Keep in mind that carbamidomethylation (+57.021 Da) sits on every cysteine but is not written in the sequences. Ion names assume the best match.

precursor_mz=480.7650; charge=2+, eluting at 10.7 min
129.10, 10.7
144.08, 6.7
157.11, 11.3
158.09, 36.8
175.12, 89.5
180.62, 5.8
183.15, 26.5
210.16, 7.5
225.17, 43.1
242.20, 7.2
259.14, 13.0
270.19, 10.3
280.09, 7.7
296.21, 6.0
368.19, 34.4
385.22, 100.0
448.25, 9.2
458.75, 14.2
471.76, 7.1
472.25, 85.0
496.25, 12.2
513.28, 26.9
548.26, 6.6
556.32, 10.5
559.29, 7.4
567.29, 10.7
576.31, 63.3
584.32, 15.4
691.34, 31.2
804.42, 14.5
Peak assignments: 157.11 (y_1-H2O+), 158.09 (y_1-NH3+), 175.12 (y_1+), 242.20 (a_2+), 259.14 (y_2-NH3+), 270.19 (b_2+), 368.19 (b_3-NH3+), 385.22 (b_3+), 448.25 (y_4+), 471.76 (p-H2O++), 472.25 (p-NH3++), 496.25 (b_4-NH3+), 513.28 (b_4+), 556.32 (a_5+), 559.29 (y_5-NH3+), 567.29 (b_5-NH3+), 576.31 (y_5+), 584.32 (b_5+), 691.34 (y_6+), 804.42 (y_7+)
Suggested sequence: RLDQATTR - 99%
Modifications: none
Calculated monoisotopic mass: 959.5148 Da
Error: +0.6 ppm
Intensity explained: 82%
Cleavages seen: 6 of 7
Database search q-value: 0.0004
Observed mass: 959.515 Da
Stretches of unproven order: none

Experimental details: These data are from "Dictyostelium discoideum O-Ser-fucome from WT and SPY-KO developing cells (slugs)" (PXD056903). Sample source (organism): Dictyostelium discoideum. Experimental condition: strain: AX3; genotype: wild type; treatment: immunoprecipitation with anti-O-Ser-fucose antibody; extract: anti-FOS immunoprecipitate. For digestion, trypsin was used. Acquisition details: instrument Q Exactive Plus, fragmentation HCD.